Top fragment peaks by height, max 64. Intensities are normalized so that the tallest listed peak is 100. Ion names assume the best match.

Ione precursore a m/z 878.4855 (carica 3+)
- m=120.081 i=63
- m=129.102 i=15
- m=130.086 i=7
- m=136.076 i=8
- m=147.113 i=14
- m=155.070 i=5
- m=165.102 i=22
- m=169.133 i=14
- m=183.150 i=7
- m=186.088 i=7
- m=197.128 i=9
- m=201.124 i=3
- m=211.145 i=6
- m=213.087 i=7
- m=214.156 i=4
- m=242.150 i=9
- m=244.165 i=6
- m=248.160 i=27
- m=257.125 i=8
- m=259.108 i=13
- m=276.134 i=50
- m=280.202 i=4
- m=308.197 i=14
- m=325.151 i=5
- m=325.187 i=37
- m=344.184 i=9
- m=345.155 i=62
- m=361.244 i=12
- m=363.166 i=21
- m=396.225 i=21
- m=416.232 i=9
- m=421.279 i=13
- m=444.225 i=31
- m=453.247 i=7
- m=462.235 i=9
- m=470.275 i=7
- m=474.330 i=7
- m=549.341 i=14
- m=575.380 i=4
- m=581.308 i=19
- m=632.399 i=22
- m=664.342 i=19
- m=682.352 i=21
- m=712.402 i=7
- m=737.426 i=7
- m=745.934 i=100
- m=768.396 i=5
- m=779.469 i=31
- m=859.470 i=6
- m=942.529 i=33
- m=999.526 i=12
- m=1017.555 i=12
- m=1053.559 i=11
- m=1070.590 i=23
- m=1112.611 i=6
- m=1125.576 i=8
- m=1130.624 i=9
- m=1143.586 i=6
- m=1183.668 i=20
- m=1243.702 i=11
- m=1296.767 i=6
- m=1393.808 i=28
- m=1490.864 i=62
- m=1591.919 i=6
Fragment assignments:
120.081,immonium F
129.102,y(1)-H2O
130.086,y(1)-NH3
136.076,immonium Y
147.113,y(1)
169.133,int. VP-CO
183.150,int. PL-CO
186.088,int. GQ
197.128,int. VP
211.145,int. PL
214.156,int. LQ-CO
242.150,int. LQ
248.160,y(2)
257.125,int. QAG
259.108,b(2)-NH3
276.134,b(2)
308.197,int. PPL
325.187,int. PVQ
345.155,b(3)-H2O
361.244,y(3)
363.166,b(3)
396.225,int. PVQA
421.279,int. PPLL
444.225,b(4)-H2O
453.247,int. PVQAG
462.235,b(4)
474.330,y(4)
549.341,int. PPLLQ
575.380,y(5)
581.308,int. PVQAGQ
632.399,y(6)
712.402,int. PPLLQY
737.426,y(13)-NH3²⁺
745.934,y(13)²⁺
768.396,b(7)-H2O
779.469,y(7)
942.529,y(8)
1053.559,y(9)-NH3
1070.590,y(9)
1125.576,b(11)-H2O
1143.586,b(11)
1183.668,y(10)
1243.702,y(23)²⁺
1296.767,y(11)
1393.808,y(12)
1490.864,y(13)
1591.919,y(14)
Top candidate: FQSVPVQAGQTPPLLQYFGTLLTK (prob. 0.99)
Intensity explained: 85%
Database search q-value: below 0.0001
Precursor neutral mass: 2632.435 Da
Order not shown by the fragments: P5-Q10

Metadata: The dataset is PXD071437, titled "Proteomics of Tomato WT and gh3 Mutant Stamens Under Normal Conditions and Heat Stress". In terms of species, the sample is from Solanum lycopersicum. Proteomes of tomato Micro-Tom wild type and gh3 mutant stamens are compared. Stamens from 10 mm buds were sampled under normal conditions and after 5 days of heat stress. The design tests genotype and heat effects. Stamens ground, lysed in SDT buffer, FASP tryptic digestion, nano-UPLC coupled to Q Exactive Plus orbitrap mass spectrometer. The sample: strain: Micro-Tom; material: stamens from 10 mm floral buds. Digestion protease: trypsin.